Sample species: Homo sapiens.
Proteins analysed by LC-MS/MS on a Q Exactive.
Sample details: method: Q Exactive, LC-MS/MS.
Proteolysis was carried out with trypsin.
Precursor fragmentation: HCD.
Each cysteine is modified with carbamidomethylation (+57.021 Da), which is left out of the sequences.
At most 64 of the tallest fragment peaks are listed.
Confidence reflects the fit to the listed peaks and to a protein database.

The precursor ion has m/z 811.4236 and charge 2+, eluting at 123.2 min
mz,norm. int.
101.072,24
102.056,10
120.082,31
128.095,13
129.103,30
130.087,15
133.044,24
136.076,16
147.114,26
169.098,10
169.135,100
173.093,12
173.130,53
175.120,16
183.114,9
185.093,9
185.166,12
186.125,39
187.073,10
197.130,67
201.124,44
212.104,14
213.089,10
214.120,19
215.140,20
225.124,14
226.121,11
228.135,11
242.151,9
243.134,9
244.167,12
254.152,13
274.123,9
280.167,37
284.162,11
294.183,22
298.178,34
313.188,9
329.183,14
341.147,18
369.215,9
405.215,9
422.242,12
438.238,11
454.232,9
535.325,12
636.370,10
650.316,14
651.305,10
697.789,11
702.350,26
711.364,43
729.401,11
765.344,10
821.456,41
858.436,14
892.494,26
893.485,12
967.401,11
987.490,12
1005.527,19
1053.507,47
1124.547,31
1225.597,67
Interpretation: LSPVTACAGQ(+0.98)TLQFK
Assignment confidence: 0.99
Formula: C71H116N18O23S | Error: +8.9 ppm | Share of listed intensity explained: 65% | Cleavages seen: 11 of 14 | Residues whose order the peaks leave open: L1-S2, A8-Q10
Annotation: {"y1": 147.114, "y2": 294.183, "y3": 422.242, "y4": 535.325, "y5": 636.370, "y8": 893.485, "y9": 1053.507, "y10": 1124.547, "y11": 1225.597, "y13²⁺": 711.364, "b2": 201.124, "b3": 298.178, "y1-H2O": 129.103, "y1-NH3": 130.087, "y3-NH3": 405.215, "y8-H2O²⁺": 438.238, "y13-H2O²⁺": 702.350, "b2-H2O": 183.114, "b3-H2O": 280.167, "a2": 173.130, "int(PV-CO)": 169.135, "int(TA)": 173.093, "int(SP)": 185.093, "int(GQ(+0.98))": 187.073, "int(PV)": 197.130, "int(TL)": 215.140, "int(LQ)": 242.151, "int(SPV)": 284.162, "int(PVTA)": 369.215, "imm(Q)": 101.072, "imm(F)": 120.082, "imm(C(cam))": 133.044}